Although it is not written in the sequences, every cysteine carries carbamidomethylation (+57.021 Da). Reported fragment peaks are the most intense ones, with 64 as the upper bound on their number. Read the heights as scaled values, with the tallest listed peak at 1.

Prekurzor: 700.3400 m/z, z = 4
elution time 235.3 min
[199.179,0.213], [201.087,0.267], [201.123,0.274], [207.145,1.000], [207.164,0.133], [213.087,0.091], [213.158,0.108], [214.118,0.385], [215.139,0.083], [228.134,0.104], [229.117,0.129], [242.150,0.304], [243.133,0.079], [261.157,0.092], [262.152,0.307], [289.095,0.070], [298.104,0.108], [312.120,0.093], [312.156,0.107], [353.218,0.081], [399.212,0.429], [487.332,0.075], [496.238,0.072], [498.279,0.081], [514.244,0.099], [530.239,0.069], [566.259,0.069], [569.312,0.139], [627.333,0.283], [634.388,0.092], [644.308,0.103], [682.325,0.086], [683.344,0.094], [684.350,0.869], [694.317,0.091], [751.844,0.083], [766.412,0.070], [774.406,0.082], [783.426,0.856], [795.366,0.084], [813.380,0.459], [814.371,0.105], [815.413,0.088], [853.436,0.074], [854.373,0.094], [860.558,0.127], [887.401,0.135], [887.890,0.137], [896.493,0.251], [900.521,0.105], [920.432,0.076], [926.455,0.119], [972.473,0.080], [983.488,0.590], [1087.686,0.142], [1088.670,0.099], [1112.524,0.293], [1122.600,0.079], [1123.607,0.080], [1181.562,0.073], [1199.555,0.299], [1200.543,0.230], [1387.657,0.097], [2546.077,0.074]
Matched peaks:
| m/z | ion |
|---|---|
| 262.152 | y2 +SR |
| 399.212 | y3 +H |
| 498.279 | y4 +V |
| 569.312 | y5 +A |
| 813.380 | y7 +ED |
| 926.455 | y8 +L |
| 983.488 | y9 +G |
| 1112.524 | y10 +E |
| 1199.555 | y11 +S |
| 1387.657 | y13 +ST |
| 694.317 | y13^2+ |
| 751.844 | y14^2+ +D |
| 887.401 | y17^2+ +AEA |
| 213.087 | b2 +DP |
| 514.244 | b5 +TSL |
| 627.333 | b6 +L |
| 684.350 | b7 +G |
| 783.426 | b8 +V |
| 896.493 | b9 +L |
| 795.366 | y7-18 |
| 1181.562 | y11-18 |
| 496.238 | b5-18 |
| 201.087 | int. AE |
| 201.123 | int. SL |
| 213.158 | int. VL |
| 215.139 | int. LE-28 |
| 242.150 | int. LQ |
| 243.133 | int. LE |
Possible peptides: {"DPTSLLGVLQAEADSTSEGLEDAVHSR selected as M+1": 0.70, "DPTSLLGVLQ[Deamidated]AEADSTSEGLEDAVHSR": 0.20}
Source protein: Inverted formin-2 (INF2, Q27J81)
Residues: 1133-1159
Neutral mass: 2797.331 Da (M+1 peak)

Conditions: Material from Homo sapiens was analysed. Sample details: strain: OVISE; material: cultured cells; genotype: ARID1A mutant with tet-inducible wild-type ARID1A; treatment: doxycycline (ARID1A induction); dose: 1 µg/ml; time: 96 h; medium: RPMI 1640 with 10% fetal calf serum. The protein sample was treated with trypsin for digestion. These are HCD spectra.